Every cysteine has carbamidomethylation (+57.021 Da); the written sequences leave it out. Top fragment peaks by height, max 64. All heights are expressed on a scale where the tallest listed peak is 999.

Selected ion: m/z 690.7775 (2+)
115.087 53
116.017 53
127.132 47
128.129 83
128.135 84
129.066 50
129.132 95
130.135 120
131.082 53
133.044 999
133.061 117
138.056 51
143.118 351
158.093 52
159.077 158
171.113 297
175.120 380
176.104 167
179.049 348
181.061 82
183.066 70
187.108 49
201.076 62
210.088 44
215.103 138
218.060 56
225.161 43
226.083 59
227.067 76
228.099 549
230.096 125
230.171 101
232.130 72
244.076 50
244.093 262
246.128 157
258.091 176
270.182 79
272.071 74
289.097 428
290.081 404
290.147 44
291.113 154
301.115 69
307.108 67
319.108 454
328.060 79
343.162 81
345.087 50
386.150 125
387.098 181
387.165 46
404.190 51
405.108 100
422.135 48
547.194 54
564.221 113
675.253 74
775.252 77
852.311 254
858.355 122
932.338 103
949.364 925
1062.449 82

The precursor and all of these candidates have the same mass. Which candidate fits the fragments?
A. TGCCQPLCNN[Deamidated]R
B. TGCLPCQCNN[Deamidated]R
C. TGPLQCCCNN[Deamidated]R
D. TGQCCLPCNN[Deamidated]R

TGCLPCQCNN[Deamidated]R, labeled B. Ion matches (b and y): 7 for A, 9 for B, 5 for C and 5 for D.

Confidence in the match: near certain, 98%
Marked peaks: 131.082: a2, 133.044: immonium C(cam), 158.093: y1-NH3, 159.077: b2, 175.120: y1, 290.147: y2, 291.113: a3, 319.108: b3, 386.150: PCQ internal, 387.165: y3-NH3, 404.190: y3, 547.194: y4-NH3, 564.221: y4, 675.253: y5-NH3, 775.252: PCQCNN[Deamidated] internal, 852.311: y6, 932.338: y7-NH3, 949.364: y7, 1062.449: y8